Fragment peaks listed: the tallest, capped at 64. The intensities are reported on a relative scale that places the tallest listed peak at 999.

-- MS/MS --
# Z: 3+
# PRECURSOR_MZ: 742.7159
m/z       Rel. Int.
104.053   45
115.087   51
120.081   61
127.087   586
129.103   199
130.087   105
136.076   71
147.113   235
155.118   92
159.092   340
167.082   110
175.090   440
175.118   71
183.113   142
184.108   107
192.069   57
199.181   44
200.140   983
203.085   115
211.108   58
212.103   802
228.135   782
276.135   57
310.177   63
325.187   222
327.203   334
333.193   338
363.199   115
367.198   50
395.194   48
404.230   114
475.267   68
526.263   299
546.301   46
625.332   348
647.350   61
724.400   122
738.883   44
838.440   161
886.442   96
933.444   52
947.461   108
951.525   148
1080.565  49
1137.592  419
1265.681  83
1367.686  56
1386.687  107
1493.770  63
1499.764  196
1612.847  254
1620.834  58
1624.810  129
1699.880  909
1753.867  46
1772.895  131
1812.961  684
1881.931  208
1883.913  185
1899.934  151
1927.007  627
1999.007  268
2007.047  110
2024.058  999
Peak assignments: 175.118 y1+ | 363.199 y3+ | 526.263 y4+ | 625.332 y5+ | 724.400 y6+ | 838.440 y7+ | 951.525 y8+ | 1080.565 y9+ | 1137.592 y10+ | 1265.681 y11+ | 1493.770 y13+ | 1624.810 y14+ | 886.442 y15++ | 1899.934 y16+ | 1999.007 y17+ | 228.135 b2+ | 327.203 b3+ | 738.883 y13-NH3++ | 1753.867 y15-H2O+ | 1881.931 y16-H2O+ | 211.108 b2-NH3+ | 310.177 b3-NH3+ | 200.140 a2+ | 104.053 imm(M) | 120.081 imm(F) | 136.076 imm(Y)
Candidates:
1. NLVQFMNNKGELNVVYTSR - 0.99
Mods: none
Theoretical neutral mass: 2225.1263 Da
Mass error: -0.2 ppm
Intensity explained: 37%
Backbone bonds with an ion: 15 of 18
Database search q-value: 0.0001
Protein: Uncharacterized UDP-glucosyltransferase YdhE (ydhE, O05496)
Taxon: Bacillus subtilis
Observed mass: 2225.126 Da
Residues whose order the peaks leave open: N1-L2, T17-S18

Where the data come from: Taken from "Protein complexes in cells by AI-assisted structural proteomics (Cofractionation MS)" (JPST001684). The biological source of the sample is Bacillus subtilis subsp. subtilis str. 168. The sample: strain: 168. Proteins were cut into peptides with trypsin. Spectra from Q Exactive.